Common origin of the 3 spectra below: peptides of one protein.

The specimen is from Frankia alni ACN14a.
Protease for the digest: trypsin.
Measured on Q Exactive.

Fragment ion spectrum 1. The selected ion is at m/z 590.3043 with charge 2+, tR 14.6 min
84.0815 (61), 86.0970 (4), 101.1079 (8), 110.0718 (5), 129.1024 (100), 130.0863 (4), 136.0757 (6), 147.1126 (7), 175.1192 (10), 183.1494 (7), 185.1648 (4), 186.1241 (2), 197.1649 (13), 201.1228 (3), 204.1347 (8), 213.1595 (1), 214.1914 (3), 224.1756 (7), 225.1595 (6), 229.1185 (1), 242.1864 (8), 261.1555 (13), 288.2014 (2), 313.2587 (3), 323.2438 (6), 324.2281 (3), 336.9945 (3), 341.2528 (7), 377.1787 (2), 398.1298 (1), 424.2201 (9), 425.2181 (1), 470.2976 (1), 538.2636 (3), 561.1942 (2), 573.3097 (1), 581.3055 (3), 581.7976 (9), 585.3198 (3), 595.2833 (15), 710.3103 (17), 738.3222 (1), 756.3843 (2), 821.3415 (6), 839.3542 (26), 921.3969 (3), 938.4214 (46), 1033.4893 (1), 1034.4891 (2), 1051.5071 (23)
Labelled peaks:
y1 +K	147.1126
y2 +G	204.1347
y3 +G	261.1555
y4 +Y	424.2201
y5 +N	538.2636
y6 +G	595.2833
y7 +D	710.3103
y8 +E	839.3542
y9 +V	938.4214
y10 +L	1051.5071
b2 +KL	242.1864
b3 +V	341.2528
b4 +E	470.2976
b5 +D	585.3198
b7 +GN	756.3843
b10 +YGG	1033.4893
y1-H2O	129.1024
y1-NH3	130.0863
y2-H2O	186.1241
y8-H2O	821.3415
y9-NH3	921.3969
y10-NH3	1034.4891
b2-H2O	224.1756
b2-NH3	225.1595
b3-H2O	323.2438
b3-NH3	324.2281
a1	101.1079
a2	214.1914
a3	313.2587
precursor-H2O++	581.3055
internal LV-CO	185.1648
internal VE-CO	201.1228
internal LV	213.1595
internal VE	229.1185
K-NH3 immonium	84.0815
L/I immonium	86.0970
Y immonium	136.0757
Best candidate: KLVEDGNYGGK
ID confidence: 99%
Close rivals: none in contention

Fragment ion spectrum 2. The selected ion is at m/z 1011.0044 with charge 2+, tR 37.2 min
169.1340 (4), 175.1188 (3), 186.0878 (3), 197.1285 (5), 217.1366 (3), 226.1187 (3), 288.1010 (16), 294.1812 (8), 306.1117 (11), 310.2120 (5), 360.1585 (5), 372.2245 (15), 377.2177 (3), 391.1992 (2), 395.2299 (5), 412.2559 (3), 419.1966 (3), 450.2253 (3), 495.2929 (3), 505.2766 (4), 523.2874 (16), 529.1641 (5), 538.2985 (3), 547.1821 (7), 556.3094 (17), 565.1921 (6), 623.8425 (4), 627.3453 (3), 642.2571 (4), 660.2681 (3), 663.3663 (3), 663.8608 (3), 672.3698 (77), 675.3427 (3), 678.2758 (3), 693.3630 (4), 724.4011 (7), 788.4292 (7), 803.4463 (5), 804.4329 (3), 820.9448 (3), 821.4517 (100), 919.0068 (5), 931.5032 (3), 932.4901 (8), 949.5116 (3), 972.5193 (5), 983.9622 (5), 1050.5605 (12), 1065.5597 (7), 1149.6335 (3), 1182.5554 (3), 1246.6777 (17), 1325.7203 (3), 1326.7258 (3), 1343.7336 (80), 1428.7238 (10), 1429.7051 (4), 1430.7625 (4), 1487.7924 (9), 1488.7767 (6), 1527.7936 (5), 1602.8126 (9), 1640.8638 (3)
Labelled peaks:
y3 +PQK	372.2245
y5 +PS	556.3094
y6 +A	627.3453
y7 +P	724.4011
y8 +P	821.4517
y9 +Q	949.5116
y10 +T	1050.5605
y11 +V	1149.6335
y12 +P	1246.6777
y12++	623.8425
y13 +P	1343.7336
y13++	672.3698
y14 +S	1430.7625
y15 +G	1487.7924
y16 +D	1602.8126
b3 +SSM	306.1117
b4 +I	419.1966
b7 +DGS	678.2758
y5-H2O	538.2985
y8-H2O	803.4463
y8-NH3	804.4329
y9-H2O	931.5032
y9-NH3	932.4901
y13-H2O	1325.7203
y13-H2O++	663.3663
y13-NH3++	663.8608
b3-H2O	288.1010
b7-H2O	660.2681
b12-H2O	1182.5554
a4	391.1992
internal PV-CO	169.1340
internal PV	197.1285
internal QP	226.1187
internal PPV	294.1812
internal MID	360.1585
internal PPVT	395.2299
internal PPVTQ	523.2874
y13-H2O isotope	1326.7258
Best candidate: SSMIDGSPPVTQPPAPSPQK
ID confidence: 99%
Close rivals: none in contention

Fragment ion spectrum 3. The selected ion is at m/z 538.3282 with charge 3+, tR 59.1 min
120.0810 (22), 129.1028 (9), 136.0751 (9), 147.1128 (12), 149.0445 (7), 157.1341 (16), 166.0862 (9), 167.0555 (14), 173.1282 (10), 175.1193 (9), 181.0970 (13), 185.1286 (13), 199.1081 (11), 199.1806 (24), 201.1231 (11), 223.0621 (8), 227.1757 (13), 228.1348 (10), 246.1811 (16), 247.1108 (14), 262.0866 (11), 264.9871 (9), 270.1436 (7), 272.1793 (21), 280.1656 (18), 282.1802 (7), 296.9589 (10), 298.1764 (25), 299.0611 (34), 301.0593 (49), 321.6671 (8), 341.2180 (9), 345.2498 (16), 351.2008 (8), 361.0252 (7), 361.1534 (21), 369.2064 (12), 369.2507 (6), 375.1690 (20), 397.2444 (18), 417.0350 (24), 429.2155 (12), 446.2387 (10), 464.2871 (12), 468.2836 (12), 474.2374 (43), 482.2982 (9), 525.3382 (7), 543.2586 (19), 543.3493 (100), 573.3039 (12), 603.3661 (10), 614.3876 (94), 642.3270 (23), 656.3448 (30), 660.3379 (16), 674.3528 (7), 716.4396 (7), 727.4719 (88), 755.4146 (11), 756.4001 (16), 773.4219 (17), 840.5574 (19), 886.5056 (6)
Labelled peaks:
y1 +K	147.1128
y2 +V	246.1811
y3 +V	345.2498
y3++	173.1282
y5 +PT	543.3493
y5++	272.1793
y6 +A	614.3876
y7 +I	727.4719
y8 +L	840.5574
b2 +VM(ox)	247.1108
b3 +N	361.1534
b4 +L	474.2374
b5 +V	573.3039
b6 +S	660.3379
b7 +L	773.4219
b8 +L	886.5056
y1-H2O	129.1028
y5-H2O	525.3382
b6-H2O	642.3270
b7-H2O	755.4146
b7-NH3	756.4001
internal IA-CO	157.1341
internal PT-H2O	181.0970
internal IA	185.1286
internal PT	199.1081
internal LL-CO	199.1806
internal SL	201.1231
internal LL	227.1757
internal NL	228.1348
internal M(ox)N	262.0866
internal APT	270.1436
internal PTV-H2O	280.1656
internal IAP	282.1802
internal PTV	298.1764
internal M(ox)NL	375.1690
internal PTVV	397.2444
Best candidate: VM(ox)NLVSLLIAPTVVK
ID confidence: 99%
Close rivals: none in contention

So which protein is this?
K(+)-insensitive pyrophosphate-energized proton pump (hppA, Q0RBI5).

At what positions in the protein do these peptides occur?
KLVEDGNYGGK (641-651), VMNLVSLLIAPTVVK (683-697), SSMIDGSPPVTQPPAPSPQK (731-750).

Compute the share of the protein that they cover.
Coverage 6% (46/753 residues).